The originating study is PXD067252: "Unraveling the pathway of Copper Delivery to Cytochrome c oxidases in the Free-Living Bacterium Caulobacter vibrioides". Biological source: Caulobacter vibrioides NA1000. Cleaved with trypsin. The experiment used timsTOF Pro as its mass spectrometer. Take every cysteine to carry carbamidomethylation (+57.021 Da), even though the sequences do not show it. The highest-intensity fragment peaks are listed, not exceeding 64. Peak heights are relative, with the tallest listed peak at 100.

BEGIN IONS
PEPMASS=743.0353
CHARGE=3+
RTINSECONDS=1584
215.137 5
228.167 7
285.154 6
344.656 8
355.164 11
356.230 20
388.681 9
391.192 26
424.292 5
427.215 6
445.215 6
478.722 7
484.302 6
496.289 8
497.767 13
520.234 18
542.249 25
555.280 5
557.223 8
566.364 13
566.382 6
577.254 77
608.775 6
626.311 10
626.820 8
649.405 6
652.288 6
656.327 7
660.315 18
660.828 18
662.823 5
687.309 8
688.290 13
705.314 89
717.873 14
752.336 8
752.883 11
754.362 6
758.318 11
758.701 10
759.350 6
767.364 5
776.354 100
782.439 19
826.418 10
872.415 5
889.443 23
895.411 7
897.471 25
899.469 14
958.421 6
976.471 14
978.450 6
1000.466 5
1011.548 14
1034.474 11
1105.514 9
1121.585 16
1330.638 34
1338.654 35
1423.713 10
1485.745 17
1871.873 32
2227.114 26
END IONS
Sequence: VKQPLTDDPQESLAQGESER
Conf.: high
PTMs: none; Molecular formula: C92H151N27O37; Calculated monoisotopic mass: 2226.0764 Da; Backbone bonds with an ion: 14 of 19; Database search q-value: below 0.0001; Measured neutral mass: 2226.084 Da
Peak assignments: y(3) at 391.19 | y(4) at 520.23 | y(5) at 577.25 | y(6) at 705.31 | y(7) at 776.35 | y(7)^2 at 388.68 | y(8) at 889.44 | y(8)^2 at 445.22 | y(9) at 976.47 | y(10) at 1105.51 | y(12) at 1330.64 | y(17) at 1871.87 | y(18)^2 at 1000.47 | b(2) at 228.17 | b(3) at 356.23 | b(5) at 566.36 | b(7) at 782.44 | b(8) at 897.47 | b(9)^2 at 497.77 | b(11)^2 at 626.31 | b(12) at 1338.65 | y(6)-H2O at 687.31 | y(6)-NH3 at 688.29 | y(8)-NH3 at 872.42 | y(11)-NH3^2 at 608.78 | b(6)-H2O at 649.41 | b(12)-H2O^2 at 660.83 | b(13)-NH3^2 at 717.87 | b(14)-H2O^2 at 752.88 | internal LT at 215.14 | internal PQE at 355.16 | internal PLTDD at 542.25 | internal PQESL at 555.28